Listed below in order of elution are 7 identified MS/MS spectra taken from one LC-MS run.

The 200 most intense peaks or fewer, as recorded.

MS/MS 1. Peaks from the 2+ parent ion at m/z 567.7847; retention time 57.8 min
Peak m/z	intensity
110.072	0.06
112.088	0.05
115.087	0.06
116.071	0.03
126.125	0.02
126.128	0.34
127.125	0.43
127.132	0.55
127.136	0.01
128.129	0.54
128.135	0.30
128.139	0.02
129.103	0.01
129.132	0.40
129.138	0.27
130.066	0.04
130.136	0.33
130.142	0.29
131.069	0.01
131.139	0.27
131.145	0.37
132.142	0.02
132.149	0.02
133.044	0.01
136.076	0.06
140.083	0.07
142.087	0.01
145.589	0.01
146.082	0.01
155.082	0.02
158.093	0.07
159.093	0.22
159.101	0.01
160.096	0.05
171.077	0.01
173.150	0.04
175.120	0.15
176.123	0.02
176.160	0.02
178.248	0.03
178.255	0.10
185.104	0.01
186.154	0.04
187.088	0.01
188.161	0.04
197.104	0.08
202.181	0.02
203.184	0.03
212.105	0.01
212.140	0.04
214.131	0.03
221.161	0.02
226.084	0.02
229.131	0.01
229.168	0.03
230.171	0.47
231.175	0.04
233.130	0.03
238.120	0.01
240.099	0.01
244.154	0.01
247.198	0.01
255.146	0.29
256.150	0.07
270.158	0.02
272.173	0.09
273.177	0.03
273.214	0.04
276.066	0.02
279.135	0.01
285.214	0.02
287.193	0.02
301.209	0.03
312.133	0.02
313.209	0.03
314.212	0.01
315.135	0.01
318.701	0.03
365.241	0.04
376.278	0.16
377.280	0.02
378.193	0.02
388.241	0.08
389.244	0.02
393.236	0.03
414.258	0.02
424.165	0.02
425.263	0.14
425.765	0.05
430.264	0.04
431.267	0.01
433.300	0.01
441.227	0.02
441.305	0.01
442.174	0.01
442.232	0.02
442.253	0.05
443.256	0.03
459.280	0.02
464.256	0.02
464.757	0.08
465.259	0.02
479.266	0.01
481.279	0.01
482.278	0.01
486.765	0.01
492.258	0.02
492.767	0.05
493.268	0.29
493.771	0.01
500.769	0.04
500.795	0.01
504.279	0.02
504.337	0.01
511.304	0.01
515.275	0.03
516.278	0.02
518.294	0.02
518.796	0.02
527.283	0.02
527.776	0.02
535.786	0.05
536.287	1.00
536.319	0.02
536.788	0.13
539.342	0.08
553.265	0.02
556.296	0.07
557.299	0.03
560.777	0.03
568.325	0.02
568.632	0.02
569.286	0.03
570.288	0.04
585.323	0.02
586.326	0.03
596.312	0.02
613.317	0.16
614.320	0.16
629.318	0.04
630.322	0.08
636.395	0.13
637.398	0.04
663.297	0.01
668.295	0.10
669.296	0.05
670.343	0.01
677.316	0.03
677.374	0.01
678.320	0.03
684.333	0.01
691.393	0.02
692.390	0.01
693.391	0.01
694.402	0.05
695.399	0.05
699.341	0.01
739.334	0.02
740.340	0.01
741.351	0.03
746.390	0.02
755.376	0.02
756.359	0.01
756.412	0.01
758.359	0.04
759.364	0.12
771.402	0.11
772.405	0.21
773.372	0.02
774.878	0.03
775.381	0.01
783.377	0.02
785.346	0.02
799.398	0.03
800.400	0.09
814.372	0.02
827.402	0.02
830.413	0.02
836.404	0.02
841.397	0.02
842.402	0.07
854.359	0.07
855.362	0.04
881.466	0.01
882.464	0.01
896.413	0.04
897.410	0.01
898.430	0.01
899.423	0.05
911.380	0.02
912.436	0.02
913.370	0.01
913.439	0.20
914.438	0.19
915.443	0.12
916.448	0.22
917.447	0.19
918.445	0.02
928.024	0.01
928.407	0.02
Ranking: {"[TMT6plex]-M[Oxidation]ENGWPR": 0.90}
Monoisotopic mass: 1133.5491 Da | Error: +5.1 ppm | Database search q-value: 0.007 | Species: Desulfitobacterium hafniense | Precursor neutral mass: 1133.555 Da | Order taken from the database: none
Ion assignments:
127.132,reporter
128.129,reporter
230.171,tag ion
127.125,reporter
129.132,reporter
131.145,reporter
126.128,reporter
130.136,reporter
128.135,reporter
130.142,reporter
255.146,y2-NH3
131.139,reporter
129.138,reporter
159.093,W immonium
613.317,b4-CH4SO
175.120,y1
272.173,y2
256.150,y2-NH3 isotope
158.093,y1-NH3
556.296,b3-CH4SO
535.786,p-CH4SO 2+
160.096,W immonium isotope
112.088,R-NH3 immonium
442.253,b2-CH4SO
231.175,tag ion isotope
629.318,y5
758.359,y6
557.299,b3-CH4SO isotope
799.398,b5-CH4SO
677.316,b4
678.320,b4 isotope
273.177,y2 isotope
515.275,y4
443.256,b2-CH4SO isotope
176.123,y1 isotope
132.142,reporter isotope
128.139,reporter
441.227,y3-NH3
132.149,reporter isotope
126.125,reporter
127.136,reporter

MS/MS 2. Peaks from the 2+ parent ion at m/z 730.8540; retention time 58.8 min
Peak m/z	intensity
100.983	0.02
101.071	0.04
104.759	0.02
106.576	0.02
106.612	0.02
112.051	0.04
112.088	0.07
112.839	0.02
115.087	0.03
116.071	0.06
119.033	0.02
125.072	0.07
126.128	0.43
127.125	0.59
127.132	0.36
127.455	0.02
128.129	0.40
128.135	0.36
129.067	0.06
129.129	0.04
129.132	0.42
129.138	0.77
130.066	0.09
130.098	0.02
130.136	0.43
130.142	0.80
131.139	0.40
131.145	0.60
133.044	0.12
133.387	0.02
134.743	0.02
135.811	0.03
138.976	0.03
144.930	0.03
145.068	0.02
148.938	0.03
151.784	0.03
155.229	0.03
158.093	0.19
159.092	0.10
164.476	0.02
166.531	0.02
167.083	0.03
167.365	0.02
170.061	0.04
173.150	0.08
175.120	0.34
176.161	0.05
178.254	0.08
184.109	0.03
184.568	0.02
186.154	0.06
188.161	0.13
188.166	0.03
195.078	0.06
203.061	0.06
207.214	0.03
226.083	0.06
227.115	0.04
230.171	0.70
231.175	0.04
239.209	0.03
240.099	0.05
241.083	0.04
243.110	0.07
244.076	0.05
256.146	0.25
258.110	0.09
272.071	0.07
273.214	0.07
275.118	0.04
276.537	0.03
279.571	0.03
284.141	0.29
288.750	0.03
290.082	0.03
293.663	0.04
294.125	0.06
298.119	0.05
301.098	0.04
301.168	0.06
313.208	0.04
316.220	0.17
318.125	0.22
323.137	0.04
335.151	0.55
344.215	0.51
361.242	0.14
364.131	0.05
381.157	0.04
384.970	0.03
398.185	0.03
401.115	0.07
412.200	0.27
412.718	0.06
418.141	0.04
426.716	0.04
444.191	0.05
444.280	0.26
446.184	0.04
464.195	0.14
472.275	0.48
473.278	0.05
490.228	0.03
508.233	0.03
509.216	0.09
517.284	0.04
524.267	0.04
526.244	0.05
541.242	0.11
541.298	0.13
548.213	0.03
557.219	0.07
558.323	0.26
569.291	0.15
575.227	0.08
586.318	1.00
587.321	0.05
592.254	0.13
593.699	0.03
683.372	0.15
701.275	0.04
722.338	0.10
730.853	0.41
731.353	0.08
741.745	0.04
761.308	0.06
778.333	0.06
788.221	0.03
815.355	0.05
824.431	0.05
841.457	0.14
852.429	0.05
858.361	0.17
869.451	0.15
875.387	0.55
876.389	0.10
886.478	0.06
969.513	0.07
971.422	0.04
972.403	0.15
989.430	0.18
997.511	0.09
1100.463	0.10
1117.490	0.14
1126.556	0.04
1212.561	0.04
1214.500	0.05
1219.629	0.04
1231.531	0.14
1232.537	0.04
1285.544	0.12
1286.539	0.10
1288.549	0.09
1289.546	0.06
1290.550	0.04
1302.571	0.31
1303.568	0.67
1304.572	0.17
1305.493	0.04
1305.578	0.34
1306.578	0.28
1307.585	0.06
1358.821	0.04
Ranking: {"[TMT6plex]-NQNPWQEC[Carbamidomethyl]R": 0.99}
Monoisotopic mass: 1459.6829 Da | Error: +7.2 ppm | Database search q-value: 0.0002 | Species: Desulfitobacterium hafniense | Precursor neutral mass: 1459.693 Da | Order taken from the database: none
Ion assignments:
586.318,b3
130.142,reporter
129.138,reporter
230.171,tag ion
131.145,reporter
127.125,reporter
335.151,y2
875.387,y6
344.215,b1
472.275,b2
126.128,reporter
130.136,reporter
129.132,reporter
730.853,p 2+
131.139,reporter
128.129,reporter
128.135,reporter
127.132,reporter
175.120,y1
284.141,PW internal
412.200,PWQ internal
444.280,a2
558.323,a3
256.146,PW-CO internal
318.125,y2-NH3
158.093,y1-NH3
989.430,y7
316.220,a1
858.361,y6-NH3
683.372,b4
569.291,b3-NH3
972.403,y7-NH3
869.451,b5
1117.490,y8
841.457,a5
464.195,y3
592.254,y4
133.044,C(cam) immonium
541.242,PWQE internal
722.338,p-NH3 2+
159.092,W immonium
876.389,y6 isotope
1100.463,y8-NH3
258.110,QE internal
997.511,b6
575.227,y4-NH3
731.353,p 2+ isotope
272.071,EC[Carbamidomethyl]-H2O internal
112.088,R-NH3 immonium
243.110,QN internal
969.513,a6
761.308,y5-NH3
778.333,y5
473.278,b2 isotope
587.321,b3 isotope
444.191,WQE internal
526.244,QNPW internal
240.099,QE-H2O internal
852.429,b5-NH3
129.129,reporter
971.422,y7-H2O
701.275,PWQEC[Carbamidomethyl] internal
381.157,y5-NH3 2+
231.175,tag ion isotope
1126.556,b7
446.184,y3-H2O
101.071,Q immonium
418.141,QEC[Carbamidomethyl] internal
290.082,EC[Carbamidomethyl] internal
398.185,NPW internal

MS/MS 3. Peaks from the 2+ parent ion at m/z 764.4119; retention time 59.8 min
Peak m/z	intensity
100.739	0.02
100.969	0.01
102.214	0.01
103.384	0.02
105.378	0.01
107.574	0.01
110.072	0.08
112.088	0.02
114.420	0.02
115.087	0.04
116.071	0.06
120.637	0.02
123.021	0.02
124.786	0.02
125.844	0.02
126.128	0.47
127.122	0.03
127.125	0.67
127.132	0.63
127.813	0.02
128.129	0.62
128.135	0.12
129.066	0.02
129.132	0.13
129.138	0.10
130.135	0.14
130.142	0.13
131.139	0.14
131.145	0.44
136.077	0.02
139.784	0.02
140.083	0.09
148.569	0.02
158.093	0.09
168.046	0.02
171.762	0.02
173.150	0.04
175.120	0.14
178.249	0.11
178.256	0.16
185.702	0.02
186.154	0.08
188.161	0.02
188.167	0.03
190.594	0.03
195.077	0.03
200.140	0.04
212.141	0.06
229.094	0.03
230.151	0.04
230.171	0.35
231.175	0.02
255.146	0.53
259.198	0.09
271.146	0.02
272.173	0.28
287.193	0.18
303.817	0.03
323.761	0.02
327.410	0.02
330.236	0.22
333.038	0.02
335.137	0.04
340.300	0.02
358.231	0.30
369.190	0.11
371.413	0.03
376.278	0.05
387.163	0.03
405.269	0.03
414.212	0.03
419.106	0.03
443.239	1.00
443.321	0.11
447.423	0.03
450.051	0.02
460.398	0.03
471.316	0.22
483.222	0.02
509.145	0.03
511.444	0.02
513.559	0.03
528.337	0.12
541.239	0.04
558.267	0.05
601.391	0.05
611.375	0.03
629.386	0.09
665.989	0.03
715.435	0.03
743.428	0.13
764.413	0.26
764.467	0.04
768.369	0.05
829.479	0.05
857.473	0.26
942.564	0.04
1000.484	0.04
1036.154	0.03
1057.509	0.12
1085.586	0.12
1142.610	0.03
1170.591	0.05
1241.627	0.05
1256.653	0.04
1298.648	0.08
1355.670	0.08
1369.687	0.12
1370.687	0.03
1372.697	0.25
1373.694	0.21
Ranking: {"[TMT6plex]-GAIGTNNIDGNPR": 0.99}
Monoisotopic mass: 1526.8004 Da | Error: +5.8 ppm | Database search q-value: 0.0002 | Species: Desulfitobacterium hafniense | Precursor neutral mass: 1526.809 Da | Order taken from the database: none
Ion assignments:
443.239,y4
127.125,reporter
127.132,reporter
128.129,reporter
255.146,y2-NH3
126.128,reporter
131.145,reporter
230.171,tag ion
358.231,b2
272.173,y2
857.473,b7
764.413,p 2+
471.316,b3
330.236,a2
287.193,b1
131.139,reporter
130.135,reporter
175.120,y1
129.132,reporter
743.428,b6
130.142,reporter
528.337,b4
1085.586,b9
1057.509,y10
128.135,reporter
369.190,y3-NH3
443.321,a3
129.138,reporter
259.198,a1
158.093,y1-NH3
629.386,b5
768.369,y7-NH3
601.391,a5
558.267,y5
1241.627,y12
1170.591,y11
829.479,a7
541.239,y5-NH3
1000.484,y9
1256.653,b11
127.122,reporter
715.435,a6
387.163,GTNN internal
229.094,NN internal
1142.610,b10
611.375,b5-H2O
231.175,tag ion isotope
112.088,R-NH3 immonium

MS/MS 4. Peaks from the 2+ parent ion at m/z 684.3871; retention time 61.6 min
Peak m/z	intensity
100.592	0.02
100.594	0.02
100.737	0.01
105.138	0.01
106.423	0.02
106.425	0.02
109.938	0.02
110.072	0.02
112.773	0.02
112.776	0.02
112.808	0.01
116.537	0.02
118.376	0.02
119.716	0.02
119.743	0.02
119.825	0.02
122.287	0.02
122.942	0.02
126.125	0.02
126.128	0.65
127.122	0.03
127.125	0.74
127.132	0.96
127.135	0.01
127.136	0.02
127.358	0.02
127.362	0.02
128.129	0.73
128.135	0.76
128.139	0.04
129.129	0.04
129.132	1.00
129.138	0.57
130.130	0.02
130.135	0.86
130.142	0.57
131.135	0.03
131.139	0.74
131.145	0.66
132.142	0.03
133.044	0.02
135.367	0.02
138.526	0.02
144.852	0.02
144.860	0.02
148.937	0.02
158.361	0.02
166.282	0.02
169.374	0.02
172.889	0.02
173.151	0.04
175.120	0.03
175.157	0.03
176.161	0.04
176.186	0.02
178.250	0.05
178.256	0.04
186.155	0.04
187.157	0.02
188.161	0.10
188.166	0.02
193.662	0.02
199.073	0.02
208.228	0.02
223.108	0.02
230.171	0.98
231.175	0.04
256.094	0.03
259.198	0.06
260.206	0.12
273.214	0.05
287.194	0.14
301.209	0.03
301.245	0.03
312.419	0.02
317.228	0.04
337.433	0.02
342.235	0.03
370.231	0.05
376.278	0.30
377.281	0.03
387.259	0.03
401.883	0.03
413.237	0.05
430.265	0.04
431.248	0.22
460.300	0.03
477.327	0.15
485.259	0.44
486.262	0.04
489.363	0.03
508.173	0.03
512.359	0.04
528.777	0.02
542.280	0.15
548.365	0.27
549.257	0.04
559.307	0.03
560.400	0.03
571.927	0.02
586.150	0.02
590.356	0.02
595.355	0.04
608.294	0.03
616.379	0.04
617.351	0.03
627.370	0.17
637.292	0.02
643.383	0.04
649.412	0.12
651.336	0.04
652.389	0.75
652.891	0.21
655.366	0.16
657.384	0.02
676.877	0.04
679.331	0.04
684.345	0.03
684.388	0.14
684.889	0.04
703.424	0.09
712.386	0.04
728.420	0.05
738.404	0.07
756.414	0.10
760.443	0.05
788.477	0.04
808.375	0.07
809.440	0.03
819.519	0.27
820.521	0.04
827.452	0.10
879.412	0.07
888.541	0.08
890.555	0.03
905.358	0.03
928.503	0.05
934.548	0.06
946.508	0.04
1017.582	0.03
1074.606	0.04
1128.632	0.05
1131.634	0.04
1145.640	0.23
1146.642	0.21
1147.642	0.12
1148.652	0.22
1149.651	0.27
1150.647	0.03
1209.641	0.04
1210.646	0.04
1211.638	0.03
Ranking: {"[TMT6plex]-GM[Oxidation]DGLTATK[TMT6plex]": 0.99}
Monoisotopic mass: 1366.7532 Da | Error: +4.7 ppm | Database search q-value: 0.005 | Species: Desulfitobacterium hafniense | Precursor neutral mass: 1366.760 Da | Order taken from the database: G4-L5
Ion assignments:
129.132,reporter
230.171,tag ion
127.132,reporter
130.135,reporter
128.135,reporter
652.389,p-CH4SO 2+
127.125,reporter
131.139,reporter
128.129,reporter
131.145,reporter
126.128,reporter
129.138,reporter
130.142,reporter
485.259,b3-CH4SO
376.278,y1
548.365,y3
819.519,y6
652.891,p-CH4SO 2+ isotope
655.366,b5-CH4SO
477.327,y2
542.280,b4-CH4SO
684.388,p 2+
287.194,b1
649.412,y4
827.452,b7-CH4SO
756.414,b6-CH4SO
259.198,a1
934.548,y7
370.231,b2-CH4SO
928.503,b8-CH4SO
684.889,p 2+ isotope
231.175,tag ion isotope
128.139,reporter
486.262,b3-CH4SO isotope
820.521,y6 isotope
549.257,b3
129.129,reporter
1017.582,y8-CH4SO
132.142,reporter isotope
131.135,reporter
377.281,y1 isotope
460.300,y2-NH3
127.122,reporter
130.130,reporter
126.125,reporter
127.136,reporter
127.135,reporter

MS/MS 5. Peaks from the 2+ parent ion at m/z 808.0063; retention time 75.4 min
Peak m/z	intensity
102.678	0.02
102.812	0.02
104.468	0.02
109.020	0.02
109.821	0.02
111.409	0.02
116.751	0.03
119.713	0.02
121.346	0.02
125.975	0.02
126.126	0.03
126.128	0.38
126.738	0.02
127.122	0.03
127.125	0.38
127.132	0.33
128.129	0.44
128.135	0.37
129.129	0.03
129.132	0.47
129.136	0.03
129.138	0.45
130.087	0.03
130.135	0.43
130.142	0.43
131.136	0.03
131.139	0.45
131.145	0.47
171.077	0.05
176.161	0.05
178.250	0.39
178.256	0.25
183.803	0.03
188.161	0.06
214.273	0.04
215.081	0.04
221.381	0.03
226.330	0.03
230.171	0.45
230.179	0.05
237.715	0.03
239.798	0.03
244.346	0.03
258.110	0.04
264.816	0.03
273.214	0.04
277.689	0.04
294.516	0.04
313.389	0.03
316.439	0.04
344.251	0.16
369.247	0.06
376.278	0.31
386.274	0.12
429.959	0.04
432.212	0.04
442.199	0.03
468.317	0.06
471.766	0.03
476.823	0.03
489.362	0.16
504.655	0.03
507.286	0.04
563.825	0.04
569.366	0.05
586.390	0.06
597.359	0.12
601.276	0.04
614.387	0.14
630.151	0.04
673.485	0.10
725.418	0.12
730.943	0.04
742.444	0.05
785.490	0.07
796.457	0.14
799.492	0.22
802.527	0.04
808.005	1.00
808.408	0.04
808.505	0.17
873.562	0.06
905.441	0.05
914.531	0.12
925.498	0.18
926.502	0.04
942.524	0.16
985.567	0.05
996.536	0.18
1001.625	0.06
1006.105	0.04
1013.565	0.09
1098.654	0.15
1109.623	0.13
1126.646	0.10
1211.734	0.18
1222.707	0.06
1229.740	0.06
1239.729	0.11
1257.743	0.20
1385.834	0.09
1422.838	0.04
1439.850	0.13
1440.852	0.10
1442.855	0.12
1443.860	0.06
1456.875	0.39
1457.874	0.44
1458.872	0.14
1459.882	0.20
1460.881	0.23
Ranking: {"[TMT6plex]-RVEQAEALLK[TMT6plex]": 0.99}
Monoisotopic mass: 1613.9870 Da | Error: +6.8 ppm | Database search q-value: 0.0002 | Species: Desulfitobacterium hafniense | Precursor neutral mass: 1613.998 Da | Order taken from the database: V2-E3
Ion assignments:
808.005,p 2+
131.145,reporter
129.132,reporter
129.138,reporter
230.171,tag ion
131.139,reporter
128.129,reporter
130.135,reporter
130.142,reporter
127.125,reporter
126.128,reporter
128.135,reporter
127.132,reporter
376.278,y1
799.492,p-NH3 2+
1211.734,y9-H2O
996.536,b7-NH3
925.498,b6-NH3
808.505,p 2+ isotope
942.524,b6
489.362,y2
1098.654,a8
614.387,b3
796.457,b5-NH3
1109.623,b8-NH3
597.359,b3-NH3
386.274,b1
914.531,a6
725.418,b4-NH3
1239.729,b9
1126.646,b8
673.485,y4
1013.565,b7
873.562,y6
1229.740,y9
468.317,b2-NH3
1222.707,b9-NH3
586.390,a3
1001.625,y7
742.444,b4
985.567,a7
802.527,y5
563.825,b8 2+
926.502,b6-NH3 isotope
507.286,b7 2+
131.136,reporter
471.766,b6 2+
127.122,reporter
129.129,reporter
129.136,reporter
126.126,reporter

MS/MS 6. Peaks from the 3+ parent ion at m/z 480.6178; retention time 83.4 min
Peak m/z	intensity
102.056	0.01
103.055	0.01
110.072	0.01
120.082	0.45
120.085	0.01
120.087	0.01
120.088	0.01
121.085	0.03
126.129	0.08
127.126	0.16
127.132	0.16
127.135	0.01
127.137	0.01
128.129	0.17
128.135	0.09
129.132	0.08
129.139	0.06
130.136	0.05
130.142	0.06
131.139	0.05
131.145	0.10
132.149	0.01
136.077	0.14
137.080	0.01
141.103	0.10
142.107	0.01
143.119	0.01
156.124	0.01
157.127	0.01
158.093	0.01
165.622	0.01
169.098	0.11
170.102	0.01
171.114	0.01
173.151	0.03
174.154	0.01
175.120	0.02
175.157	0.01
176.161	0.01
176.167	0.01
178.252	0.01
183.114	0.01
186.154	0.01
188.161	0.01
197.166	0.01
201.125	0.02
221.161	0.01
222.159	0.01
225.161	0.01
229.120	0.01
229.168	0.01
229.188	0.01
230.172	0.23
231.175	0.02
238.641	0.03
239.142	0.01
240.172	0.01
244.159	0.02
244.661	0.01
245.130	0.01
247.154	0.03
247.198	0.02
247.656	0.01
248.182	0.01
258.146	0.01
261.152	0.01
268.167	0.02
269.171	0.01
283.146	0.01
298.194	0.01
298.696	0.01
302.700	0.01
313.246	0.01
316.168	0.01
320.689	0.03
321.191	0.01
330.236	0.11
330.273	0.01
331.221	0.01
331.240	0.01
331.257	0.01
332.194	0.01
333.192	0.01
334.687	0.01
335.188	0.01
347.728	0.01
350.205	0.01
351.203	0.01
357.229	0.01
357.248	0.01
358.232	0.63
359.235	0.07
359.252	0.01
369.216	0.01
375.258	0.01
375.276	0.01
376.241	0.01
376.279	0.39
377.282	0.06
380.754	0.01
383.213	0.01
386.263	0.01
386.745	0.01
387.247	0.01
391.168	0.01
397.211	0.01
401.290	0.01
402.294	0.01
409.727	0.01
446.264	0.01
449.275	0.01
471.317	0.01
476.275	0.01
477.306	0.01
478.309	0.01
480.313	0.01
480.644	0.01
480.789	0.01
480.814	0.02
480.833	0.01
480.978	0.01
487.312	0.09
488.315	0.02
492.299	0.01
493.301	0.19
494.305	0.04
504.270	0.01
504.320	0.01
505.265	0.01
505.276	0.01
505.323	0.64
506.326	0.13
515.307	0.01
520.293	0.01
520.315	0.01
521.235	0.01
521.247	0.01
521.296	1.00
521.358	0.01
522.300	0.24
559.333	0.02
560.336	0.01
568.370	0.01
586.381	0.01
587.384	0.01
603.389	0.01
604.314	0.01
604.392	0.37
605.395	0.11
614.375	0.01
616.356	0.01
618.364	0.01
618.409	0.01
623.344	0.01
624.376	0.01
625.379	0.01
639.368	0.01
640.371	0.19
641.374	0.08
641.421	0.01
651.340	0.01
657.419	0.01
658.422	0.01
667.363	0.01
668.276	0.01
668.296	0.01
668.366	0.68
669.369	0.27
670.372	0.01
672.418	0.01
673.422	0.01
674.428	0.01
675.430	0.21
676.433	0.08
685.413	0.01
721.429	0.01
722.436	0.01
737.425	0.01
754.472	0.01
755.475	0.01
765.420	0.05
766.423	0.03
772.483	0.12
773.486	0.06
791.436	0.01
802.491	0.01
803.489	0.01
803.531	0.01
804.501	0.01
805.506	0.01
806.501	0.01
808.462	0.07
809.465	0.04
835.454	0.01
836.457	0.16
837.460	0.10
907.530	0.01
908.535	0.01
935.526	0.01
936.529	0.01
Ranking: {"[TMT6plex]-QYFPAVEK[TMT6plex]": 0.99}
Monoisotopic mass: 1438.8226 Da | Error: +6.2 ppm | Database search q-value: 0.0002 | Species: Desulfitobacterium hafniense | Precursor neutral mass: 1438.832 Da | Order taken from the database: none
Ion assignments:
521.296,b2
668.366,b3
505.323,y2
358.232,b1
120.082,F immonium
376.279,y1
604.392,y3
669.369,b3 isotope
522.300,b2 isotope
230.172,tag ion
675.430,y4
640.371,a3
493.301,a2
128.129,reporter
836.457,b5
127.132,reporter
127.126,reporter
136.077,Y immonium
506.326,y2 isotope
772.483,y5
605.395,y3 isotope
330.236,a1
169.098,PA internal
131.145,reporter
837.460,b5 isotope
141.103,PA-CO internal
128.135,reporter
487.312,y2-H2O
126.129,reporter
129.132,reporter
676.433,y4 isotope
641.374,a3 isotope
359.235,b1 isotope
808.462,a5
129.139,reporter
773.486,y5 isotope
377.282,y1 isotope
130.142,reporter
765.420,b4
131.139,reporter
130.136,reporter
494.305,a2 isotope
809.465,a5 isotope
766.423,b4 isotope
201.125,VE-CO internal
244.159,y2-H2O 2+
231.175,tag ion isotope
488.315,y2-H2O isotope
268.167,PAV internal
386.745,y5 2+
657.419,y4-H2O
137.080,Y immonium isotope
229.120,VE internal
331.240,a1 isotope
102.056,E immonium
143.119,AV-CO internal
586.381,y3-H2O
170.102,PA internal isotope
504.270,b2-NH3
387.247,y5 2+ isotope
359.252,y1-NH3
142.107,PA-CO internal isotope
754.472,y5-H2O
397.211,PAVE internal
737.425,a4
244.661,y2-H2O 2+ isotope
658.422,y4-H2O isotope
651.340,b3-NH3
171.114,AV internal
505.276,b2-NH3 isotope
245.130,FP internal
269.171,PAV internal isotope
670.372,b3 2nd isotope
907.530,a6
127.135,reporter
587.384,y3-H2O isotope
935.526,b6
132.149,reporter isotope
908.535,a6 isotope
127.137,reporter
302.700,y3 2+
316.168,FPA internal
936.529,b6 isotope
755.475,y5-H2O isotope

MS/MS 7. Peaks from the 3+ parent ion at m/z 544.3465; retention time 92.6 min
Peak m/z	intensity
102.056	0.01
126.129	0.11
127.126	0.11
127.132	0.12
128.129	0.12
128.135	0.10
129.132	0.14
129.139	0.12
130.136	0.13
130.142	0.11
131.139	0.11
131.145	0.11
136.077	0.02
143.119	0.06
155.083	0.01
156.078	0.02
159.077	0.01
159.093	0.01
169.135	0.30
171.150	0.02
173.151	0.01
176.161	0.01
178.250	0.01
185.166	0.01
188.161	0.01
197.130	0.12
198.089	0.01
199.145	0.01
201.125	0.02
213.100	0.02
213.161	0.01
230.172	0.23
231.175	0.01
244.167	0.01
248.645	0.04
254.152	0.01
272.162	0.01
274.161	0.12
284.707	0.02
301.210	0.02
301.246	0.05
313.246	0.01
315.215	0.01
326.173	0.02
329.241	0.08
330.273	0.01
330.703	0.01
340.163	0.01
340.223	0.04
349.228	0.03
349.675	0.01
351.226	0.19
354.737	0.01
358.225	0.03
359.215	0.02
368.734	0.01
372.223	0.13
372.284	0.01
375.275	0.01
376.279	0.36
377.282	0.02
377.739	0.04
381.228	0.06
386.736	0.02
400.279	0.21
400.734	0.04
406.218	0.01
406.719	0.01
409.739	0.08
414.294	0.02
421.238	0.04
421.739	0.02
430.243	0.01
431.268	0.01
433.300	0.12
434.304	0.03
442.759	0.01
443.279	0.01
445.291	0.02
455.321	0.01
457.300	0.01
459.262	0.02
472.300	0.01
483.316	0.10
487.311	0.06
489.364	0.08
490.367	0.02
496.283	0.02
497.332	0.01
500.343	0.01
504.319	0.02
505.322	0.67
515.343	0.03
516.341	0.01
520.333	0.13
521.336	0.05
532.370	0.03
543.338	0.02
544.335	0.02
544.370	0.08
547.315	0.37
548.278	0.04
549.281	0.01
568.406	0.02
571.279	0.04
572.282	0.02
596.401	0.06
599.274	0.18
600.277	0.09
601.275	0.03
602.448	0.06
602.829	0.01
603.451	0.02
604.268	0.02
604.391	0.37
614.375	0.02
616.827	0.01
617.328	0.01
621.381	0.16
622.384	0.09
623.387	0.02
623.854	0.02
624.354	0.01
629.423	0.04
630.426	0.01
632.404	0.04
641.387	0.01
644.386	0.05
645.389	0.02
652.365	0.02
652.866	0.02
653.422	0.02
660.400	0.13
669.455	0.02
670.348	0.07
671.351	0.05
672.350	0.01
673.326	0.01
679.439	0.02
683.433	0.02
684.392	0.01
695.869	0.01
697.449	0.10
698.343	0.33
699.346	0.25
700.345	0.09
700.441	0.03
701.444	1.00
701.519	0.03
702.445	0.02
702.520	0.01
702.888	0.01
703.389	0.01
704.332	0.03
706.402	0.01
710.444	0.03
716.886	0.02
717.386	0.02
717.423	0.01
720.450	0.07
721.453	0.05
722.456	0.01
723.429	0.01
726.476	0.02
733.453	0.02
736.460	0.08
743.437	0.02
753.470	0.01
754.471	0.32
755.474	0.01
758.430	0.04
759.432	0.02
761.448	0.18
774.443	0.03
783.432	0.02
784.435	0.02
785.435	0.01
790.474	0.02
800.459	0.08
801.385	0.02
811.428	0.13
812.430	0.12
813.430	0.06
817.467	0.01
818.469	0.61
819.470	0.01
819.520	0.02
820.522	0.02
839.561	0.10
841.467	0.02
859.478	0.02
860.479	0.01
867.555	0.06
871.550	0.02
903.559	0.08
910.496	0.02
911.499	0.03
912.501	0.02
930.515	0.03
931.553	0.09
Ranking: {"[TMT6plex]-AITENTAVLLK[TMT6plex]": 0.90}
Monoisotopic mass: 1630.0071 Da | Error: +6.5 ppm | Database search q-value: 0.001 | Species: Desulfitobacterium hafniense | Precursor neutral mass: 1630.018 Da | Order taken from the database: none
Ion assignments:
376.279,y1
230.172,tag ion
129.132,reporter
130.136,reporter
128.129,reporter
127.132,reporter
129.139,reporter
127.126,reporter
131.139,reporter
131.145,reporter
130.142,reporter
126.129,reporter
128.135,reporter
489.364,y2
602.448,y3
644.386,b4
758.430,b5
701.519,y4
930.515,b7
515.343,b3
859.478,b6
377.282,y1 isotope
841.467,b6-H2O
414.294,b2
603.451,y3 isotope
490.367,y2 isotope
759.432,b5 isotope
301.210,b1
645.389,b4 isotope
702.520,y4 isotope
231.175,tag ion isotope
497.332,b3-H2O
860.479,b6 isotope
102.056,E immonium
Likely also present: [TMT6plex]-VAM[Oxidation]LTGIPVEK[TMT6plex]/3 at m/z 544.67, with b2 400.279, y2 505.322, b3 547.315, y3 604.391, b4 660.400, y4 701.444, b5 761.448, b6 818.469, y6 871.550, b7 931.553

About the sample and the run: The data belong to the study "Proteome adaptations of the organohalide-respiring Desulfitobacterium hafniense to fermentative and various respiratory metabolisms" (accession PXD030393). Source organism: Desulfitobacterium hafniense DCB-2. Sample conditions: strain: DCB-2; material: cells; extract: OFF-Gel peptide fraction; fraction: 07. The protease here was trypsin. The peptide ions were fragmented by HCD; the mass spectrometer was Orbitrap Fusion Lumos.